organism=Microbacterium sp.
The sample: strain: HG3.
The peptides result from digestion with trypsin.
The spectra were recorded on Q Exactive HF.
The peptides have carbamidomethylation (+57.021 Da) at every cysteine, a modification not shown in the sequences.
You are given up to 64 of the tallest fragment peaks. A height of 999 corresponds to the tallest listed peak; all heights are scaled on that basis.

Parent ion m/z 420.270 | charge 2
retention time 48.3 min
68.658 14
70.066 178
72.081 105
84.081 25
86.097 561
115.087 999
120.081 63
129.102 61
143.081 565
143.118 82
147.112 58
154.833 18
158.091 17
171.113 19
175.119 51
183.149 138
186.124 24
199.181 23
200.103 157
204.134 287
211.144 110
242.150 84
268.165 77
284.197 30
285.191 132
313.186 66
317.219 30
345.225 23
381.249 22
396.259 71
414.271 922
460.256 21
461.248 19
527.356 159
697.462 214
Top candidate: AAGLIPLGK, near certain
Modifications: none
Molecular formula: C39H70N10O10
Calculated mass: 838.5276 Da
Share of listed intensity explained: 93%
Cleavages seen: 7 of 8
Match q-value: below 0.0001
Protein: Glutamyl-tRNA(Gln) amidotransferase subunit A (gatA, A0A2T7WQ65)
Protein positions: 113-121
Precursor neutral mass: 838.525 Da
Assignments:
* 147.112 = y1+
* 204.134 = y2+
* 317.219 = y3+
* 414.271 = y4+
* 527.356 = y5+
* 697.462 = y7+
* 143.081 = b2+
* 200.103 = b3+
* 313.186 = b4+
* 129.102 = y1-H2O+
* 186.124 = y2-H2O+
* 396.259 = y4-H2O+
* 115.087 = a2+
* 285.191 = a4+
* 143.118 = GL-CO internal
* 171.113 = GL internal
* 183.149 = IP-CO internal
* 211.144 = IP internal
* 242.150 = AGL internal
* 268.165 = PLG internal
* 284.197 = GLI internal
* 381.249 = GLIP internal
* 70.066 = immonium P
* 84.081 = immonium K-NH3
* 86.097 = immonium L/I